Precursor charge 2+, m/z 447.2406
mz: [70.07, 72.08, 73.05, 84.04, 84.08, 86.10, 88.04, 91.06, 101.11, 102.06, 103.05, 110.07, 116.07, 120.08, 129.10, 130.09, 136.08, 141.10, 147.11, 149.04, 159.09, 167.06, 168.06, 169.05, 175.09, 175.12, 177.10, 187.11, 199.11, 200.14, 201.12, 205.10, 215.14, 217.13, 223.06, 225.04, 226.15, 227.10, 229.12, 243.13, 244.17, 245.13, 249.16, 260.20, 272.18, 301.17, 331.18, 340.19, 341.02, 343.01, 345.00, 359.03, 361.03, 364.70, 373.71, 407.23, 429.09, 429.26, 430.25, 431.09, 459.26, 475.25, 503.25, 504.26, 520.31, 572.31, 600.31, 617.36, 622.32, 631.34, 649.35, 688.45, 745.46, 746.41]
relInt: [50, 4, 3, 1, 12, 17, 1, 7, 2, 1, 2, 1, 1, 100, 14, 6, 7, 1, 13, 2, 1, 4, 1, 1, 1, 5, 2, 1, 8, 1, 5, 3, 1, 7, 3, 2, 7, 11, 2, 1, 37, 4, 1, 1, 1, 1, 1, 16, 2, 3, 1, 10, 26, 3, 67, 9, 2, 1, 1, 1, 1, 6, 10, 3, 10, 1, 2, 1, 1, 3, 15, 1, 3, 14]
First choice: FPELYPK (confidence 99%)
PTMs: none
Molecular formula: C45H64N8O11
Theoretical neutral mass: 892.4695 Da
Precursor error: -3.1 ppm
Share of listed intensity explained: 77%
Bond coverage: 6 of 6
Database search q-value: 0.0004
Order not fixed by the main ion series: none
Assignments:
- immonium P, 70.07
- immonium E-H2O, 84.04
- immonium K-NH3, 84.08
- immonium L/I, 86.10
- immonium K, 101.11
- immonium E, 102.06
- immonium F, 120.08
- y1-H2O, 129.10
- y1-NH3, 130.09
- immonium Y, 136.08
- y1, 147.11
- internal PE-CO, 199.11
- internal EL-CO, 215.14
- a2, 217.13
- y2-H2O, 226.15
- internal PE, 227.10
- internal EL, 243.13
- y2, 244.17
- b2, 245.13
- internal PEL, 340.19
- y6-H2O^2, 364.70
- y6^2, 373.71
- y3, 407.23
- internal PELY, 503.25
- y4, 520.31
- y5-H2O, 631.34
- y5, 649.35
- y6, 746.41

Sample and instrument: Organism(s): Segatella baroniae B14. The sample: strain: B14; material: cells; medium: M2-B. Digest: trypsin. Acquired on Q Exactive HF with HCD.